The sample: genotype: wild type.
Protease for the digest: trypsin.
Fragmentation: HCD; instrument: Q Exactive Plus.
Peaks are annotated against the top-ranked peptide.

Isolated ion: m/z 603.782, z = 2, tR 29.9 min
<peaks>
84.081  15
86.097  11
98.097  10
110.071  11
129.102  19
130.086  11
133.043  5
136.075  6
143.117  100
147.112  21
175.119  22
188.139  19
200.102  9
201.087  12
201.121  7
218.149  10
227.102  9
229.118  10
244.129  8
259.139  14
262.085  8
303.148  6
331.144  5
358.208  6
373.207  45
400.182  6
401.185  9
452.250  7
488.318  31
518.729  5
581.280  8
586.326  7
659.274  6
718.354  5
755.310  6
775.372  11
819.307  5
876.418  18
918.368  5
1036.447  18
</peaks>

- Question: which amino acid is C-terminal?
  Lysine, symbol K.

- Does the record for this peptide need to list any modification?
  Affirmative: carbamidomethylation on the N-terminus and carbamidomethylation on C2.

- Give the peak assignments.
  143.117 a1
147.112 y1
129.102 y1-18
876.418 y8
1036.447 y9
84.081 imm K-17
110.071 imm H
86.097 imm L/I
130.086 y1-17
775.372 y7
218.149 y2
262.085 int C[Carbamidomethyl]T
201.121 y2-17
452.250 y4
303.148 a2
755.310 b6
136.075 imm Y
518.729 y9^2
718.354 y6
331.144 b2
133.043 imm C(cam)
918.368 b7

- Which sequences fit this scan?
  [Carbamidomethyl]-LC[Carbamidomethyl]TGHEYAAK
ID confidence: 0.85

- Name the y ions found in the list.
  y1, y2, y4, y6, y7, y8 and y9.

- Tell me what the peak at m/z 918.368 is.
  You are looking at b7 at m/z 918.368, which corresponds to the first 7 residues (LCTGHEY), charge 1+.

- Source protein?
  Calcium/calmodulin-dependent protein kinase type II subunit beta (Camk2b, P28652), residues 34 to 43.

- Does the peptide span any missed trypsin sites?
  The peptide contains none.